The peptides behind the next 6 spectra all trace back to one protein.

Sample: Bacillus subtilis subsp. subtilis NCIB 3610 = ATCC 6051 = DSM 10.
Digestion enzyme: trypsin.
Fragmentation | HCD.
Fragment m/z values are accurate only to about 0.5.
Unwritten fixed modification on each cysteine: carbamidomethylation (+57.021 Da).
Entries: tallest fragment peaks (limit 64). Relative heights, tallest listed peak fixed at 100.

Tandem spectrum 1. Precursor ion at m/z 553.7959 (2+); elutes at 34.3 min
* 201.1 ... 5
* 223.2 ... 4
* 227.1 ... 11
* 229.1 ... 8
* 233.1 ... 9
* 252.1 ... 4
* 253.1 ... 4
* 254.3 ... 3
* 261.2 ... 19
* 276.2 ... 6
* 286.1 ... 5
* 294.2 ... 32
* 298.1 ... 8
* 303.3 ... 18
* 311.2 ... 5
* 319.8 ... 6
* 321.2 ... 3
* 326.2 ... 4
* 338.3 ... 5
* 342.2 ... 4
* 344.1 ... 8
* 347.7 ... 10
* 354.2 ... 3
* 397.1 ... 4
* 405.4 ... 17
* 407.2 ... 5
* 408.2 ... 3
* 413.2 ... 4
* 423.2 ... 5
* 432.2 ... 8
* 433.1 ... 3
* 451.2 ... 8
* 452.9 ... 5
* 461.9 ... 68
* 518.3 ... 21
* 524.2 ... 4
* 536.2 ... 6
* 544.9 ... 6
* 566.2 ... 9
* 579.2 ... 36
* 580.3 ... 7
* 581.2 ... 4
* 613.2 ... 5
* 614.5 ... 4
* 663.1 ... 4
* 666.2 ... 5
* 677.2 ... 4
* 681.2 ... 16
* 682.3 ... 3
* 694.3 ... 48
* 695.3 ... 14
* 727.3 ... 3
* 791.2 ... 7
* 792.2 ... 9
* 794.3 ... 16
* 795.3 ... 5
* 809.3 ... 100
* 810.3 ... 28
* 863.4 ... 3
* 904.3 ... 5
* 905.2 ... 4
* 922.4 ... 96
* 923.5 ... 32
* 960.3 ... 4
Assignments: 809.3 (y6), 922.4 (y7), 461.9 (y7 2+), 694.3 (y5), 579.2 (y4), 923.5 (y7 M+1), 810.3 (y6 M+1), 518.3 (y8 2+), 303.3 (y2), 405.4 (y6 2+), 695.3 (y5 M+1), 347.7 (y5 2+), 792.2 (y6-NH3), 432.2 (y3), 298.1 (b3), 580.3 (y4 M+1), 904.3 (y7-H2O), 413.2 (b4), 433.1 (y3 M+1)
Putative peptide: ALLDDFERK
Chance of being right: 99%

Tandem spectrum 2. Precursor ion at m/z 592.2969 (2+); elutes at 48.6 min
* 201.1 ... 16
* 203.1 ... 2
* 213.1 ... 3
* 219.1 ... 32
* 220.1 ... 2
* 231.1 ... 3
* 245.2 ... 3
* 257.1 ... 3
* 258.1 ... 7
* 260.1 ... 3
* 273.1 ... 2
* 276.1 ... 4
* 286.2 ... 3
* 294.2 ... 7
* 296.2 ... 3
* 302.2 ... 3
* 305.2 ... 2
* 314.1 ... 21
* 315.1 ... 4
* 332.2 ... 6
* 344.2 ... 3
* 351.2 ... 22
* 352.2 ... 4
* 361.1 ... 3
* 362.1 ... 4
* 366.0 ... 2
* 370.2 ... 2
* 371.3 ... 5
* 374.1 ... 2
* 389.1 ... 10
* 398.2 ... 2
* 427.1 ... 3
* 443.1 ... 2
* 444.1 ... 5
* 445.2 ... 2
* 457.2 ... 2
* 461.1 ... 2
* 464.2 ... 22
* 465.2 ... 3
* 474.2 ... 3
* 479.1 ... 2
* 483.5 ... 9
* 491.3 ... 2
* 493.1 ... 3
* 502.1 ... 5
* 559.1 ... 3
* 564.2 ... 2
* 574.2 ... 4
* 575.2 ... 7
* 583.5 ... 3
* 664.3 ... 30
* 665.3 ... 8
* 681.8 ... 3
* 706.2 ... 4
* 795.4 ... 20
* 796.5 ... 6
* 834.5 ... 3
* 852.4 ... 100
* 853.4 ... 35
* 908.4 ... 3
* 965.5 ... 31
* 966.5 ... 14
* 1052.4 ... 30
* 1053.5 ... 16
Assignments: 852.4 (y8), 853.4 (y8 M+1), 219.1 (b2), 965.5 (y9), 1052.4 (y10), 664.3 (y6), 351.2 (y3), 464.2 (y4), 314.1 (b3-H2O), 795.4 (y7), 201.1 (b2-H2O), 1053.5 (y10 M+1), 966.5 (y9 M+1), 389.1 (b4), 483.5 (y9 2+), 665.3 (y6 M+1), 294.2 (y2), 796.5 (y7 M+1), 332.2 (b3), 502.1 (b5-H2O), 352.2 (y3 M+1), 276.1 (y2-H2O), 361.1 (a4), 465.2 (y4 M+1), 834.5 (y8-H2O), 398.2 (y7 2+)
Putative peptide: MSIGMAELGFK
Chance of being right: 99%

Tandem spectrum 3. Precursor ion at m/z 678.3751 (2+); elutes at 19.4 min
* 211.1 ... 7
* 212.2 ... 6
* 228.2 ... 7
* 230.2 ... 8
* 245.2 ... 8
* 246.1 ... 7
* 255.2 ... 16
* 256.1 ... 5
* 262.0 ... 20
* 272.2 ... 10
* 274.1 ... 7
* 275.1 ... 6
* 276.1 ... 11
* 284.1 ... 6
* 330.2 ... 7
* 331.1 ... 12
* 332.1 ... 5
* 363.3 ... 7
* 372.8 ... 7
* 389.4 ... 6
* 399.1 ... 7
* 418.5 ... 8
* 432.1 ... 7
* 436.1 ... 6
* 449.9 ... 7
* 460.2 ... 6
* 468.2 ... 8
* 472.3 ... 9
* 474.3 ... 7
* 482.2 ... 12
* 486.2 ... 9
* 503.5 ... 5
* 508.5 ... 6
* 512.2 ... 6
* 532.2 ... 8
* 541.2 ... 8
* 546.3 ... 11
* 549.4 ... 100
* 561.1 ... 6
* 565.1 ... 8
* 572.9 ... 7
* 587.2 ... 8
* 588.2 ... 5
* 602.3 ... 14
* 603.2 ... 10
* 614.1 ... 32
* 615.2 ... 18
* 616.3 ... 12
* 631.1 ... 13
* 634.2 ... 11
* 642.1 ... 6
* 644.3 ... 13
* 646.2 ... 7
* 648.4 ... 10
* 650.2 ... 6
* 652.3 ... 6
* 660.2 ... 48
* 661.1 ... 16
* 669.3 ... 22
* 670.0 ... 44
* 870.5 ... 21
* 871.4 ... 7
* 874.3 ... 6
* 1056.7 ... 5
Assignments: 549.4 (y9 2+), 614.1 (y10 2+), 669.3 (precursor-H2O 2+), 870.5 (y7), 255.2 (y2-NH3), 482.2 (y4), 272.2 (y2), 486.2 (b4), 468.2 (b4-H2O), 330.2 (b3), 871.4 (y7 M+1), 874.3 (b7)
Putative peptide: EEARPYKPLPR
Chance of being right: 95%

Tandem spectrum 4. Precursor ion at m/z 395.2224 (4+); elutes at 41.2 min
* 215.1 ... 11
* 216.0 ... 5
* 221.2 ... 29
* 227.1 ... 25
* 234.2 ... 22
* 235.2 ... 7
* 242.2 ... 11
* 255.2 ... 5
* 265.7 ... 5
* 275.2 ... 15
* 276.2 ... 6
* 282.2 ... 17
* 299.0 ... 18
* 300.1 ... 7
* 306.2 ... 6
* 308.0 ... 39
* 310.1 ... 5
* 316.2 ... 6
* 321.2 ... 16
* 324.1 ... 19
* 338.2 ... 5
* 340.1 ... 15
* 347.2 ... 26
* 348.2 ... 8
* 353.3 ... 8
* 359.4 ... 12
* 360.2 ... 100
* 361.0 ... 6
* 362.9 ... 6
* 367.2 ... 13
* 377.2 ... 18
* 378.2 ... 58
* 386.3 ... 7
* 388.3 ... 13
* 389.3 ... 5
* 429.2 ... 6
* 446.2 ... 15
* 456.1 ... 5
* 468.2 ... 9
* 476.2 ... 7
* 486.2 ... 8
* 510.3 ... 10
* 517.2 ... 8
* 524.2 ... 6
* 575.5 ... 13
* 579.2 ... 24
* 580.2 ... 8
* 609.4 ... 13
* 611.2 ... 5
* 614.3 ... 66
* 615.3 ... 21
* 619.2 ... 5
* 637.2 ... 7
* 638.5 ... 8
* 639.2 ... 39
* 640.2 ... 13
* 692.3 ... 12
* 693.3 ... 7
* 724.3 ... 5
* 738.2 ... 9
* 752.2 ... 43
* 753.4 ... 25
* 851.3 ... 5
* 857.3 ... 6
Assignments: 614.3 (y5), 308.0 (y5 2+), 615.3 (y5 M+1), 324.1 (y8 3+), 275.2 (y2), 388.3 (y3), 609.4 (b5), 215.1 (b2), 738.2 (b6), 517.2 (y4), 851.3 (b7), 389.3 (y3 M+1)
Putative peptide: VDAHWELIPEIKK
Chance of being right: 99%

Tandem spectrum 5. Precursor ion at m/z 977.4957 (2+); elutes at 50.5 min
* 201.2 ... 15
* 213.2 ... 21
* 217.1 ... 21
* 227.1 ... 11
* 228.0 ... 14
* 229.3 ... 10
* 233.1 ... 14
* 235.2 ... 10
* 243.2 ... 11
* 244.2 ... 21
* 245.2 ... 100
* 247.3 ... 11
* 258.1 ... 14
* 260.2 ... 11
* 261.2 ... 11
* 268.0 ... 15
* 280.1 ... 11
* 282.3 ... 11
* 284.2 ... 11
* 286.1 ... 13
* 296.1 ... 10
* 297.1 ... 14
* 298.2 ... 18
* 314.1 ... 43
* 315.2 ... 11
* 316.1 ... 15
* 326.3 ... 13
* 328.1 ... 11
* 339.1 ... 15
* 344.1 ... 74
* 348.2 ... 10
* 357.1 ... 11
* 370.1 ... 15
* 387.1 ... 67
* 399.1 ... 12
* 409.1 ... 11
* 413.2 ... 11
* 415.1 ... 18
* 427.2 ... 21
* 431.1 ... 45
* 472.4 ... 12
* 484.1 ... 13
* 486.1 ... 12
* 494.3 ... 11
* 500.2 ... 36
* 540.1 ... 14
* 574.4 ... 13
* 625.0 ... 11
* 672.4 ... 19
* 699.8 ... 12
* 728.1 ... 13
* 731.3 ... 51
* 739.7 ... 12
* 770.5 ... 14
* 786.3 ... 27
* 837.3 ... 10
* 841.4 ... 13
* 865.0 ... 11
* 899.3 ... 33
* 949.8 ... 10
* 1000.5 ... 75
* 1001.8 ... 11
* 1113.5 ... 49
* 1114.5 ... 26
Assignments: 245.2 (b2), 1000.5 (y9), 344.1 (b3), 387.1 (y3), 1113.5 (y10), 500.2 (y4), 899.3 (y8), 786.3 (y7), 1114.5 (y10 M+1), 672.4 (y6), 415.1 (b4), 370.1 (y3-NH3), 316.1 (a3), 770.5 (y14 2+), 841.4 (b8), 728.1 (b7)
Putative peptide: DEVAPDTLLTINGDIPDR
Chance of being right: 99%

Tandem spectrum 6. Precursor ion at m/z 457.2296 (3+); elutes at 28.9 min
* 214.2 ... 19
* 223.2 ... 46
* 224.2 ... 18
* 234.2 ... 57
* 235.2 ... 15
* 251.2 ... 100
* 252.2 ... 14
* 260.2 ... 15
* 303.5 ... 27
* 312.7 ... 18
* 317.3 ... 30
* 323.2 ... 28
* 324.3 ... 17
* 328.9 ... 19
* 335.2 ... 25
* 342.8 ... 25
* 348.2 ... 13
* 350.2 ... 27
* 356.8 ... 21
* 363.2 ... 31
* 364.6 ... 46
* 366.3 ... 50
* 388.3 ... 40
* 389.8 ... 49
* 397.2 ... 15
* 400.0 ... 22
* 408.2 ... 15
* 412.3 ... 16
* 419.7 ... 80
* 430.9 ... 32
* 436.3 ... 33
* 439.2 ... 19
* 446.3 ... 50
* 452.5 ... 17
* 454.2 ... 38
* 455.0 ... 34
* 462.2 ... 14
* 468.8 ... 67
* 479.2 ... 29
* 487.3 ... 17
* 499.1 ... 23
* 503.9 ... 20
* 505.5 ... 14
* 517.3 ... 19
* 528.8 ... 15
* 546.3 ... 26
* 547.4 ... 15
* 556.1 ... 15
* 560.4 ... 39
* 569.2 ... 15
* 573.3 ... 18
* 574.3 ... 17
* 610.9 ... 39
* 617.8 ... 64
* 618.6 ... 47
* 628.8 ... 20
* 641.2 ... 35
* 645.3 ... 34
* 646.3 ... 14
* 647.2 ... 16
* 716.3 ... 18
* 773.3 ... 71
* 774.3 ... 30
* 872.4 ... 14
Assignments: 251.2 (b2), 419.7 (y10 3+), 234.2 (y2), 446.3 (y7 2+), 389.8 (y6 2+), 223.2 (a2), 560.4 (y9 2+), 641.2 (y5), 479.2 (b4), 503.9 (y8 2+), 628.8 (y10 2+), 487.3 (b8 2+), 397.2 (y3)
Putative peptide: LHLDLHDEYSK
Chance of being right: 99%

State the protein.
Probable tRNA-dihydrouridine synthase 2 (dus2, O31546).

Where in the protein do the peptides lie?
MSIGMAELGFK (87-97), VDAHWELIPEIKK (182-194), DEVAPDTLLTINGDIPDR (197-214), LHLDLHDEYSK (260-270), EEARPYKPLPR (271-281), ALLDDFERK (311-319).

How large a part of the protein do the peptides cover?
Sequence coverage: 73/325 residues, 22%.